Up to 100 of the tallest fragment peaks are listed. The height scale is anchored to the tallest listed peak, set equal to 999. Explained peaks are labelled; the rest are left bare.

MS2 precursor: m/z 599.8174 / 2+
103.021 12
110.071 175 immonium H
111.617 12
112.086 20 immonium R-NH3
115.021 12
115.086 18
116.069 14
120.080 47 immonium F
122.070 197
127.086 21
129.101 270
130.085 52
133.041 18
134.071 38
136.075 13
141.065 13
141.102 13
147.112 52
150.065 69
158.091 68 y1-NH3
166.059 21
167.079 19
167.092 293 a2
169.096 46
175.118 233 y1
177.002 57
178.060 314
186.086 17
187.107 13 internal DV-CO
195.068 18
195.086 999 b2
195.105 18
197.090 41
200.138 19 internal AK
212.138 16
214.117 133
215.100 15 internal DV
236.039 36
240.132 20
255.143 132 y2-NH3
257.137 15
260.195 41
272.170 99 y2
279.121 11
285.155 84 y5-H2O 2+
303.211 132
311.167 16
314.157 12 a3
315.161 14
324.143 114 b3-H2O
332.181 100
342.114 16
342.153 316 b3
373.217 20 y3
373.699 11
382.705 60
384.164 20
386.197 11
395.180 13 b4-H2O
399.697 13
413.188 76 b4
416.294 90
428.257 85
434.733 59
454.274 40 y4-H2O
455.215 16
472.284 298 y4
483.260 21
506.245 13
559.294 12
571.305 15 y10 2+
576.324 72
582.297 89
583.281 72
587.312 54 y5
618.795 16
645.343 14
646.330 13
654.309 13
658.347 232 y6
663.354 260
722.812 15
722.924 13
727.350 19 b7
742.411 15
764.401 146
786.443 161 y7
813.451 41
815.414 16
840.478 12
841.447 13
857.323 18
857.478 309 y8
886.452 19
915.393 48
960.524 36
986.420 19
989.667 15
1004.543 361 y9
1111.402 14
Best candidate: GHFAKADVTPR [99%]
Chemical formula: C53H83N17O15; Error: -4.3 ppm; Intensity explained: 56%; Backbone bonds with an ion: 10 of 10; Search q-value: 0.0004; Protein: Large ribosomal subunit protein uL3 (rplC, Q9L0E0); Location: 70-80; Residues whose order the peaks leave open: none

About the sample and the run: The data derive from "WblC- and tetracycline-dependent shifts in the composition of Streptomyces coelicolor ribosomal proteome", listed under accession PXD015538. Sample from Streptomyces coelicolor A3(2). The sample: strain: A3(2); material: 70S ribosome fraction; genotype: wblC deletion mutant; treatment: tetracycline; dose: 0.25 µg/ml; time: 2 h. Digestion: trypsin. The spectra come from Q Exactive, and fragmentation was by HCD.